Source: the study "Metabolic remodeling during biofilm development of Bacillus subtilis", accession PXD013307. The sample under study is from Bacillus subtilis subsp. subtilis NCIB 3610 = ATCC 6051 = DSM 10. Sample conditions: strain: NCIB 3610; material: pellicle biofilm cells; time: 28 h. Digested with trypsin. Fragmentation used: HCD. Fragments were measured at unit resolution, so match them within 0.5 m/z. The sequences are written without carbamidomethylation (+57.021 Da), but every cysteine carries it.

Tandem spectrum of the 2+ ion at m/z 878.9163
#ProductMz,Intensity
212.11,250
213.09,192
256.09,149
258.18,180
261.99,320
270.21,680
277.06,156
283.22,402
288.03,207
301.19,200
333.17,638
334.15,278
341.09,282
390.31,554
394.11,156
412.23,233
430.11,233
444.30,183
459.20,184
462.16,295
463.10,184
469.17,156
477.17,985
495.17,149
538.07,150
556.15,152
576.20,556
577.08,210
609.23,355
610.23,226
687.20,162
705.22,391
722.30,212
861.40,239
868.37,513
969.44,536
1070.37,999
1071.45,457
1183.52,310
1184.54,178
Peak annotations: 1070.37 = y10 | 477.17 = y5 | 333.17 = y3 | 576.20 = y6 | 390.31 = y4 | 969.44 = y9 | 868.37 = y8 | 1071.45 = y10 M+1 | 705.22 = y7 | 261.99 = y2 | 1183.52 = y11 | 861.40 = a10 | 412.23 = b5-H2O | 430.11 = b5 | 577.08 = y6 M+1 | 301.19 = b4 | 459.20 = a6 or y5-H2O | 1184.54 = y11 M+1 | 687.20 = b8 | 469.17 = b6-H2O | 556.15 = b7-H2O
Shortlist:
* AAGTEGSLTTYEVSGADK: 99%
Formula: C73H117N19O31
Cleavages seen: 12 of 17
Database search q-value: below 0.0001
Measured neutral mass: 1755.818 Da